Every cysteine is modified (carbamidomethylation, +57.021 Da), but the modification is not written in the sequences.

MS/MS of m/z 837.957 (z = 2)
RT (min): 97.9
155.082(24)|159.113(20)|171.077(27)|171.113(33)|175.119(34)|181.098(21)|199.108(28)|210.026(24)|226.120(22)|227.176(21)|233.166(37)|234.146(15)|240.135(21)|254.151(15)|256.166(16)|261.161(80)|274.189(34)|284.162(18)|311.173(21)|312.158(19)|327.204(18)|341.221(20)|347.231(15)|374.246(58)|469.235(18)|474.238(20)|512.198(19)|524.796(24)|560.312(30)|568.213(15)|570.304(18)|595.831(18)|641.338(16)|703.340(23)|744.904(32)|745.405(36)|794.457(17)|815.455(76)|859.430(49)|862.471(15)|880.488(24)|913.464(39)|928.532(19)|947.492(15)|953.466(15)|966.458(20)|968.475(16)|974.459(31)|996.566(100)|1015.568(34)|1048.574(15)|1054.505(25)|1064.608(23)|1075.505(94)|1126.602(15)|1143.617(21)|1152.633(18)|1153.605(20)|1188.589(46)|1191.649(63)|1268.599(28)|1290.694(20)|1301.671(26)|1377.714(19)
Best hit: FLILITDGVAQDDVR (confident, 99%)
Formula: C75H123N19O24
Bond coverage: 9 of 14
Protein: Collagen alpha-5(VI) chain (COL6A5, A8TX70)
Protein's organism: Homo sapiens
Measured neutral mass: 1673.899 Da
Residues the ladder does not order: F1-L2, G8-V9, A10-D13
Annotation: 175.119 (y1), 233.166 (a2), 261.161 (b2), 274.189 (y2), 374.246 (b3), 703.340 (y6), 859.430 (y8), 974.459 (y9), 1075.505 (y10), 1188.589 (y11), 1301.671 (y12)

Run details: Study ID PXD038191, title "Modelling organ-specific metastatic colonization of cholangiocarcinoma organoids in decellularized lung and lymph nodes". Taxonomy: Homo sapiens. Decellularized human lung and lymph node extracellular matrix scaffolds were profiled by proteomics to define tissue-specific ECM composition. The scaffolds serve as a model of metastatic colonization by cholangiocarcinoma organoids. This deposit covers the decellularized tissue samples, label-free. The sample: material: decellularized lung tissue. Protein cleavage by trypsin. Acquired on Orbitrap Fusion Lumos with HCD.